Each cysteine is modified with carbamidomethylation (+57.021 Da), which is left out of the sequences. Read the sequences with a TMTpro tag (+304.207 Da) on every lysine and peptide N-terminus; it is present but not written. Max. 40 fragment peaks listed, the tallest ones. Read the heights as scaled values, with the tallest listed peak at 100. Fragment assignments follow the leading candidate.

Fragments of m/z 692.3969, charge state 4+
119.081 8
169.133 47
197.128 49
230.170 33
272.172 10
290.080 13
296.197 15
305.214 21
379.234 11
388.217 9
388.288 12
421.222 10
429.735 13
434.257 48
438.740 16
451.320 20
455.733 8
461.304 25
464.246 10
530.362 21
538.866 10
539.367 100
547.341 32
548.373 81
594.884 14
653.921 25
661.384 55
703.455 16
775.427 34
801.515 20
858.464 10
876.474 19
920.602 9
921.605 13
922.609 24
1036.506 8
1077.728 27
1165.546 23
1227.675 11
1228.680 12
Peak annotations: 451.320 y1, 548.373 y2, 1077.728 y4, 539.367 y4²⁺, 653.921 y6²⁺, 703.455 y7²⁺, 801.515 y9²⁺, 434.257 b1, 547.341 b2, 661.384 b3, 775.427 b4, 876.474 b5, 1036.506 b6, 1165.546 b7, 530.362 y2-H2O, 594.884 y5-NH3²⁺, 858.464 b5-H2O, 169.133 internal PV-CO, 197.128 internal PV, 290.080 internal CE, 296.197 internal PVV, 305.214 intact tag
Top hit: ELNNTCEPVVTQPKPK (prob. 99%)
Modified residues: only the fixed ones
Elemental formula: C103[13C]21H207N25[15N]6O36S
Calculated mass: 2765.5567 Da
Error: +0.6 ppm
Share of listed intensity explained: 74%
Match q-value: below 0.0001
Protein: Heat shock protein 105 kDa (HSPH1, Q92598)
Species: Homo sapiens
Measured neutral mass: 2765.558 Da
Stretches of unproven order: P8-V9, T11-Q12, P13-K14

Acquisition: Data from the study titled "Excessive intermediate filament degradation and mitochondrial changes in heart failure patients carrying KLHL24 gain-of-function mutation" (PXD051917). The sample originates from Homo sapiens. The study asks how a gain-of-function mutation in the ubiquitin ligase adaptor KLHL24 causes heart failure. It compares patient-derived induced pluripotent stem cell cardiomyocytes carrying the mutation with gene-repaired isogenic controls by TMT proteomics, and patient left ventricle tissue with control tissue by label-free proteomics. Proteolysis was carried out with trypsin. Fragmentation by HCD; spectra measured on Orbitrap Exploris 480.